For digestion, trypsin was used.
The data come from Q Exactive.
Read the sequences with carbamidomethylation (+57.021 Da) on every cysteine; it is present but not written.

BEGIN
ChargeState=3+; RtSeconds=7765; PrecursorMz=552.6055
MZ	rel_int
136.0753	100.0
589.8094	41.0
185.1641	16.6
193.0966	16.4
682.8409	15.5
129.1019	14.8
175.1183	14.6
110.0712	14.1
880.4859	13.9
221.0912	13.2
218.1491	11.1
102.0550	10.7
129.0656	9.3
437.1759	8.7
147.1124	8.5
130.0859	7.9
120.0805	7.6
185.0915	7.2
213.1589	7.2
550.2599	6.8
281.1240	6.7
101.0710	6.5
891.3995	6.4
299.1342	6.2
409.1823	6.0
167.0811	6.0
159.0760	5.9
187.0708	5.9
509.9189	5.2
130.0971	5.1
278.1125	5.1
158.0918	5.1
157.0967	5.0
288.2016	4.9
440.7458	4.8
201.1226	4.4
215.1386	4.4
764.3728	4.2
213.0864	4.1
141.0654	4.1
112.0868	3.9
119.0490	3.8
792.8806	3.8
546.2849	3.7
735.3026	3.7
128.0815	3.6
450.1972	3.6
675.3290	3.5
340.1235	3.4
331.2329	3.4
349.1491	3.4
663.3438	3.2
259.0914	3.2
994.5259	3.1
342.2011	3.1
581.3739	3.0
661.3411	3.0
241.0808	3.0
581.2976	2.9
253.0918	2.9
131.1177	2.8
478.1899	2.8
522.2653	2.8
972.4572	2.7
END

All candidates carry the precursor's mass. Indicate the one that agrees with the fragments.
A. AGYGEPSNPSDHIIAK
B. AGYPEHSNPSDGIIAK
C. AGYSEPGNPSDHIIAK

Answer: A

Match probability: 99%
Labelled peaks:
- 101.07: a2
- 102.06: imm(E)
- 110.07: imm(H)
- 129.07: b2
- 129.10: y1-H2O
- 130.09: y1-NH3
- 136.08: imm(Y)
- 147.11: y1
- 157.10: internal PS-CO
- 159.08: internal GE-CO
- 167.08: internal PS-H2O
- 185.09: internal PS
- 187.07: internal GE
- 193.10: internal GY-CO
- 201.12: y2-NH3
- 218.15: y2
- 221.09: internal GY
- 253.09: internal DH
- 278.11: internal GYG
- 281.12: internal PSN-H2O
- 299.13: internal PSN
- 331.23: y3
- 340.12: internal SDH
- 349.15: b4
- 437.18: internal PSDH
- 440.75: y8++
- 450.20: a5
- 478.19: b5
- 509.92: y14+++
- 550.26: internal PSDHI
- 581.30: y11-NH3++
- 581.37: y5
- 589.81: y11++
- 663.34: internal PSDHII
- 682.84: y13++
- 764.37: y14++
- 792.88: y15++
- 880.49: y8
- 994.53: y9